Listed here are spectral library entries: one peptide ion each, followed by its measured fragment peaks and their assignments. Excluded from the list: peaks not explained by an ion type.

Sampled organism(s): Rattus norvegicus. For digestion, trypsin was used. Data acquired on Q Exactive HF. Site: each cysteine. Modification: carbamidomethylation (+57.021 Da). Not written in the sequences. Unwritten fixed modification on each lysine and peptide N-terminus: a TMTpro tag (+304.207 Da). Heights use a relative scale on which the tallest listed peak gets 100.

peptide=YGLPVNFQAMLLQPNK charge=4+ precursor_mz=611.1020
120.081	13	F immonium
169.133	5	internal-PV-CO
184.108	2	internal-PN-CO
197.128	3	internal-PV
200.103	3	internal-QA
203.085	2	internal-AM
212.103	2	internal-PN
217.137	2	internal-ML-CO
234.124	3	internal-NF-CO
242.150	3	internal-LQ
245.132	2	internal-ML
262.119	3	internal-NF
276.134	6	internal-FQ
305.214	5	whole tag
311.172	12	internal-PVN
316.169	3	internal-AML
331.144	3	internal-QAM
347.171	4	internal-FQA
390.177	4	internal-NFQ
451.320	16	y1
458.241	5	internal-PVNF
461.214	4	internal-NFQA
468.278	6	b1
525.299	29	b2
565.363	19	y2
586.298	6	internal-PVNFQ
638.383	100	b3
645.388	6	y3-NH3
657.336	6	internal-PVNFQA
662.416	93	y3
735.436	9	b4
772.464	7	y4-H2O
773.448	11	y4-NH3
790.474	3	y4
806.509	3	a5
834.506	23	b5
903.559	3	y5
948.547	28	b6
1067.621	2	a7
1095.614	22	b7
1206.649	3	b8-NH3
1223.675	4	b8
1277.686	6	b9-NH3
1294.712	30	b9
Assignment confidence: secure

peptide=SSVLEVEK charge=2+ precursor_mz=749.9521
305.215	6	whole tag
364.252	1	a1
392.247	6	b1
451.320	13	y1
461.267	1	b2-H2O
479.278	6	b2
550.352	5	a3
560.336	2	b3-H2O
562.352	1	y2-H2O
578.347	11	b3
580.363	10	y2
663.437	1	a4
679.431	9	y3
691.431	12	b4
740.948	4	p-H2O^2
790.464	1	y4-H2O
792.480	2	a5
808.473	9	y4
820.474	23	b5
891.547	2	a6
919.542	14	b6
921.557	10	y5
1020.631	2	y6
1048.585	11	b7
1107.661	4	y7
1498.898	100	p
Assignment confidence: secure